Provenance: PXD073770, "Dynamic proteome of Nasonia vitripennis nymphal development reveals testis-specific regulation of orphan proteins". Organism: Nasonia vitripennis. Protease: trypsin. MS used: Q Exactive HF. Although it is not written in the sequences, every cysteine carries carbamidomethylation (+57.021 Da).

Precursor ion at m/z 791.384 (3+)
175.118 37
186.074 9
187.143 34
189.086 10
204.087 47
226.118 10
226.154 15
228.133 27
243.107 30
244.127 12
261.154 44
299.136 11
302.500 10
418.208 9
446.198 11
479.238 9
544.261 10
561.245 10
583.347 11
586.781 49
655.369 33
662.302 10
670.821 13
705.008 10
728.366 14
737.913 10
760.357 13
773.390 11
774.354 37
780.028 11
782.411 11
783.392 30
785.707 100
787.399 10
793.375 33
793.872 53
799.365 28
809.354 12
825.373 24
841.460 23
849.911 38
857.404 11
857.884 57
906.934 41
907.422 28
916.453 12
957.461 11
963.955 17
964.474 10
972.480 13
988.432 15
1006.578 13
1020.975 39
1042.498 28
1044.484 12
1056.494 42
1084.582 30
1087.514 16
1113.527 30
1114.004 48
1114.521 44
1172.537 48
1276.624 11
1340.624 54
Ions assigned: 261.154 [y2 +NK]; 787.399 [y7]; 957.461 [b8]; 479.238 [b8++]; 793.375 [b13++]; 849.911 [b14++ +L]; 906.934 [b15++ +N]; 963.955 [b16++ +N]; 1020.975 [b17++ +N]; 1056.494 [b18++ +A]; 244.127 [y2-NH3]; 785.707 [p-NH3+++]; 793.872 [b13++ isotope]
Candidate sequences: {"RVAETERDELQEELNNNANK": "90%"}
Modifications: none | Molecular formula: C95H158N32O39 | Theoretical neutral mass: 2371.1364 Da | Backbone bonds with an ion: 7 of 19 | Measured neutral mass: 2371.130 Da